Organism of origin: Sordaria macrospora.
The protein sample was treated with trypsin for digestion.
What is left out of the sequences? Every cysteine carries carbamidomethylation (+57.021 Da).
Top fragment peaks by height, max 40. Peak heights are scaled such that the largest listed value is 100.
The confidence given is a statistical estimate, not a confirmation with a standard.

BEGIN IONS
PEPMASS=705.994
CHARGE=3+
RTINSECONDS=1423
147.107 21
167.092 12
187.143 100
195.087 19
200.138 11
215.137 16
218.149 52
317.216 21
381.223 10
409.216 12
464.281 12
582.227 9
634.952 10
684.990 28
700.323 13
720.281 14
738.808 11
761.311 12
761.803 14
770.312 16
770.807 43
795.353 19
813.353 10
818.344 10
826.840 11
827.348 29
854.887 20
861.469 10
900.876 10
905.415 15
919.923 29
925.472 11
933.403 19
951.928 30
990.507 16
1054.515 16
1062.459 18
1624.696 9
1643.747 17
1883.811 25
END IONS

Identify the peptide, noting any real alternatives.
TLGHTNGDHEESM(+15.99)NLFVAK 90%

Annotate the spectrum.
  218.149 y2
  317.216 y3
  464.281 y4
  925.472 y8
  1054.515 y9
  215.137 b2
  409.216 b4
  933.403 b9
  1062.459 b10
  770.312 b14^2
  826.840 b15^2
  200.138 y2-18
  795.353 y14-17^2
  1643.747 y15-64
  1883.811 y17-18
  761.311 b14-18^2
  761.803 b14-17^2
  818.344 b15-17^2
  187.143 a2
  381.223 a4
  905.415 a9
  700.323 precursor-17^3
  167.092 int GH-28
  195.087 int GH

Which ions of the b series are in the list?
b2, b4, b9, b10, b14 and b15.